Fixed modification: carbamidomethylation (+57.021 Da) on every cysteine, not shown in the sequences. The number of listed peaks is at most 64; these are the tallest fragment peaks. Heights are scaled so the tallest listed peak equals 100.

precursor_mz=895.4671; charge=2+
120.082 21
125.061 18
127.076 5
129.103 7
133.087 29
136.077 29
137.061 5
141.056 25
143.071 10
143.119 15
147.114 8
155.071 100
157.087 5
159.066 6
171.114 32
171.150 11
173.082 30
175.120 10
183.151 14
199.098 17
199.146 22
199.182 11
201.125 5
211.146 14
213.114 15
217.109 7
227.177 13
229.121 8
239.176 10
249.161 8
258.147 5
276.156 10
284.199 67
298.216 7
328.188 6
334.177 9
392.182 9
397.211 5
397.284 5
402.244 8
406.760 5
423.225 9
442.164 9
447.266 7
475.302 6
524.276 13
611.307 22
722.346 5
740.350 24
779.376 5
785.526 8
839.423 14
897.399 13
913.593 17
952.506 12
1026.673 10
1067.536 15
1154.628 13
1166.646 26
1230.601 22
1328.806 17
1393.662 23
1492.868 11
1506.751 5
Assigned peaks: y1 at 147.114 | y2 at 276.156 | y3 at 423.225 | y4 at 524.276 | y5 at 611.307 | y6 at 740.350 | y7 at 839.423 | y8 at 952.506 | y9 at 1067.536 | y10 at 1230.601 | y11 at 1393.662 | y12 at 1506.751 | b2 at 171.114 | b3 at 284.199 | b4 at 397.284 | y1-H2O at 129.103 | y2-H2O at 258.147 | y6-H2O at 722.346 | a2 at 143.119 | DLV internal at 328.188 | YDL internal at 392.182 | YYD internal at 442.164 | imm. F at 120.082 | imm. Y at 136.077
Candidate sequences:
#1 GLLLYYDLVESTFEK (prob. 99%)
Mods: none
Calculated monoisotopic mass: 1788.9186 Da
Error: +0.6 ppm
Explained intensity: 41%
Bonds covered: 13 of 14
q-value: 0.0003
Protein: DNA nucleotidylexotransferase (DNTT, P04053)
Taxon: Homo sapiens
Order not fixed by the main ion series: G1-L2

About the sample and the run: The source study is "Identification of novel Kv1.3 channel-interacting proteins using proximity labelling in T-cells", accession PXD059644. Sample: Homo sapiens. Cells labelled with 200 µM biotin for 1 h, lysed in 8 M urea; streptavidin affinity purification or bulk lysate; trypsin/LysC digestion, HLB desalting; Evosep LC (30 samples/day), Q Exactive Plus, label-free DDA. Conditions of this sample: strain: Jurkat clone E6-1; material: cells; medium: RPMI-1640 with 10% FBS. Proteolysis: trypsin. Charge deconvolution was applied to those fragments whose charge was readable.